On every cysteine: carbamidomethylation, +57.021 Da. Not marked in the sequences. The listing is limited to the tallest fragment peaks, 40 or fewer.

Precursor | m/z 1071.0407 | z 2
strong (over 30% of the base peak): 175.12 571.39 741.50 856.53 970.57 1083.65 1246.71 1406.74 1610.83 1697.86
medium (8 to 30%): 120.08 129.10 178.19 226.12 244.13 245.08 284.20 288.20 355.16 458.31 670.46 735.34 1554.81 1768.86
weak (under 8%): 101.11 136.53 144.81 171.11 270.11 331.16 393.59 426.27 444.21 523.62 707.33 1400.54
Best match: KDEASGFCYLNDAVLGILR
Match confidence: 99%
Monoisotopic mass: 2140.0623 Da | Mass error: +2.1 ppm | Intensity explained: 87% | Bond coverage: 14 of 18 | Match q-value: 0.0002 | Order taken from the database: K1-D2, E3-A4, G6-F7, G16-I17
Identified fragments: 101.11 a1, 120.08 imm. F, 171.11 AV internal, 175.12 y1, 226.12 b2-H2O, 244.13 b2, 245.08 DE internal, 284.20 AVL internal, 288.20 y2, 355.16 b3-H2O, 444.21 b4, 458.31 y4, 571.39 y5, 670.46 y6, 707.33 a7, 735.34 b7, 741.50 y7, 856.53 y8, 970.57 y9, 1083.65 y10, 1246.71 y11, 1406.74 y12, 1610.83 y14, 1697.86 y15

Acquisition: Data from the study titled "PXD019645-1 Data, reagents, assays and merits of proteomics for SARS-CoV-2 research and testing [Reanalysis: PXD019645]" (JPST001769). Digestion enzyme: trypsin. Measurements were performed with Orbitrap Fusion Lumos as the instrument.